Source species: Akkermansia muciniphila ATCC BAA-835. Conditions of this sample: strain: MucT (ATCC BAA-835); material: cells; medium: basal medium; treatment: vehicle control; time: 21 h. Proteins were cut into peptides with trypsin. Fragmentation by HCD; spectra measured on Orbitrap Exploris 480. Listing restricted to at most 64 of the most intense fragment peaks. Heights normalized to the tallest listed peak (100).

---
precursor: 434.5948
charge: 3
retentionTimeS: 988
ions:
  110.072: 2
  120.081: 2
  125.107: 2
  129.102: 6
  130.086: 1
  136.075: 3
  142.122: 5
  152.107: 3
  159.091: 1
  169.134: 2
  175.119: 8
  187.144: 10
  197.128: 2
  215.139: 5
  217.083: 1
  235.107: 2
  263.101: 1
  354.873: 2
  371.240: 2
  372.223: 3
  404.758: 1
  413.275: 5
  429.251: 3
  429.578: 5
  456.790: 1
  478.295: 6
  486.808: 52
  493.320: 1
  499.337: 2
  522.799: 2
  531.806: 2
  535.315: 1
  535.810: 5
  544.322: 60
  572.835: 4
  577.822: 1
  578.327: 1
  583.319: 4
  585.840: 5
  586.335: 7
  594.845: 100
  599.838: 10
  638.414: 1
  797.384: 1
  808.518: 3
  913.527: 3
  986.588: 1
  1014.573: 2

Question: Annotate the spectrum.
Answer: 175.119 (y1); 371.240 (y3); 499.337 (y4); 413.275 (y7²⁺); 486.808 (y8²⁺); 544.322 (y9²⁺); 594.845 (y10²⁺); 215.139 (b2); 638.414 (y5-NH3); 808.518 (y7-NH3); 404.758 (y7-NH3²⁺); 478.295 (y8-NH3²⁺); 535.315 (y9-H2O²⁺); 535.810 (y9-NH3²⁺); 585.840 (y10-H2O²⁺); 586.335 (y10-NH3²⁺); 197.128 (b2-H2O); 913.527 (b8-H2O); 187.144 (a2); 217.083 (internal TD); 235.107 (internal DF-CO); 263.101 (internal DF); 120.081 (F immonium)

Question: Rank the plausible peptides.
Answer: LTDFGIRKPVR, probability 99%

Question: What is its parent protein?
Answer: Glycosyl transferase family 51 (Amuc_2122, B2UPQ3), residues 489 to 499.

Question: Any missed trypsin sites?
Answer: 1 (after R7).

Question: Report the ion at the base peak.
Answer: The m/z 594.845 peak is y10²⁺, meaning the last 10 residues (TDFGIRKPVR), charge 2+.

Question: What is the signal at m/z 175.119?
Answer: The ion observed at m/z 175.119 is y1. It represents the last residue (R), charge 1+.